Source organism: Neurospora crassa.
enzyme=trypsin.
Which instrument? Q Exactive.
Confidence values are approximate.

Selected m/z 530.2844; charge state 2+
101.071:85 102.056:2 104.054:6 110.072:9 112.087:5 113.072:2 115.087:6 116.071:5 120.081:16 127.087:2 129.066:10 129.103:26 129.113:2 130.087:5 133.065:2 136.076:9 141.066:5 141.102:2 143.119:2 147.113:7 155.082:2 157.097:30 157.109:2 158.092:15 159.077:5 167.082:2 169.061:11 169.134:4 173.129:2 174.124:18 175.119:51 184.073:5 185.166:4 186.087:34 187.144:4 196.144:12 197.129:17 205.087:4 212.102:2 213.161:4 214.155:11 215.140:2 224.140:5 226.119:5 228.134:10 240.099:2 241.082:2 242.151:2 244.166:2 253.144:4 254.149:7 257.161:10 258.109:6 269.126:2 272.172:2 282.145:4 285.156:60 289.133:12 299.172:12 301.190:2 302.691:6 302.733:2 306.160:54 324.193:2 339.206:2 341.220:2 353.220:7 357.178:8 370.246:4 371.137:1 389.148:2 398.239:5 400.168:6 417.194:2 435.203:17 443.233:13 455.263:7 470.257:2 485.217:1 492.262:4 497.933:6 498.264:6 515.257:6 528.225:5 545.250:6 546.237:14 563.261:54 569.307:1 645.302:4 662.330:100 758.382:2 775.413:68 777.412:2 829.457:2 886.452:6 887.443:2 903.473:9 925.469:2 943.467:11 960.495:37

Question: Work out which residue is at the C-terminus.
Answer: Residue: arginine (R).

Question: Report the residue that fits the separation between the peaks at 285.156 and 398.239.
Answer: gap=113.083; residue=leucine or isoleucine (L/I); residue mass=113.084

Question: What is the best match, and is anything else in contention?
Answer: VGQIVQEMR, 99%

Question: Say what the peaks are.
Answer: y5 = 662.330, immonium Q = 101.071, y6 = 775.413, b3 = 285.156, y4 = 563.261, y2 = 306.160, y1 = 175.119, y8 = 960.495, int GQ = 186.087, b2 = 157.097, a2 = 129.103, y3 = 435.203, y1-NH3 = 158.092, y4-NH3 = 546.237, y7-H2O²⁺ = 443.233, y2-NH3 = 289.133, int GQI = 299.172, int QI-CO = 214.155, y8-NH3 = 943.467, a3 = 257.161, int VQ = 228.134, y7 = 903.473, int VQE = 357.178, y4-H2O = 545.250, y7-NH3 = 886.452, int QE = 258.109, immonium M = 104.054, b4 = 398.239, immonium R-NH3 = 112.087, int IV = 213.161, a4 = 370.246, int IV-CO = 185.166, y5-NH3 = 645.302, int QI = 242.151, y1-H2O = 157.109, immonium E = 102.056, int QE-H2O = 240.099, int QIV = 341.220, y3-H2O = 417.194, immonium R = 129.113, y6-NH3 = 758.382, int QEM = 389.148, int QEM-H2O = 371.137